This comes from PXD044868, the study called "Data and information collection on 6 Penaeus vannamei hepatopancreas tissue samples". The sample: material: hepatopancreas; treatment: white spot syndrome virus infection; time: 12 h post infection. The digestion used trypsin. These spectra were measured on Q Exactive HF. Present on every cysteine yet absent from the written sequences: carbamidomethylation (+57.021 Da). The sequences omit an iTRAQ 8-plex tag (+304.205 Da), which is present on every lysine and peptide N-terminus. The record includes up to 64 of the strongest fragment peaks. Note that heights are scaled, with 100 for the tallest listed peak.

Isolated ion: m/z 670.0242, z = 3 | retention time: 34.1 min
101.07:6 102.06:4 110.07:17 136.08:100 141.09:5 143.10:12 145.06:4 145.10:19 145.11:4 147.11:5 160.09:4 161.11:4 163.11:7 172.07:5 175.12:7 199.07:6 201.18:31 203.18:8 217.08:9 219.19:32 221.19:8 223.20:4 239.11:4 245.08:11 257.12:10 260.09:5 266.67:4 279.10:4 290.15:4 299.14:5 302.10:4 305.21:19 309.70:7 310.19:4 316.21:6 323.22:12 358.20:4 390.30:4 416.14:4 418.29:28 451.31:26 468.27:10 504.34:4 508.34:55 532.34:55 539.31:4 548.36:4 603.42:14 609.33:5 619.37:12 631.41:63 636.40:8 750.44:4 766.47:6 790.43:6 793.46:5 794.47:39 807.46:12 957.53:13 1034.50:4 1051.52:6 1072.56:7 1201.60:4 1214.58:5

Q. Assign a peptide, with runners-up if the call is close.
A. INVYYN(+0.98)EGNQGK - 99%

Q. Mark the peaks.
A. 451.31 [y(1)]; 508.34 [y(2)]; 636.40 [y(3)]; 750.44 [y(4)]; 807.46 [y(5)]; 1051.52 [y(7)]; 1214.58 [y(8)]; 418.29 [b(1)]; 532.34 [b(2)]; 631.41 [b(3)]; 794.47 [b(4)]; 957.53 [b(5)]; 1072.56 [b(6)]; 1201.60 [b(7)]; 619.37 [y(3)-NH3]; 310.19 [y(3)-NH3++]; 790.43 [y(5)-NH3]; 1034.50 [y(7)-NH3]; 390.30 [a(1)]; 504.34 [a(2)]; 603.42 [a(3)]; 766.47 [a(4)]; 172.07 [GN internal]; 217.08 [N(+0.98)E-CO internal]; 245.08 [N(+0.98)E internal]; 279.10 [YN(+0.98) internal]; 302.10 [N(+0.98)EG internal]; 416.14 [N(+0.98)EGN internal]; 101.07 [Q immonium]; 102.06 [E immonium]; 136.08 [Y immonium]; 305.21 [whole tag]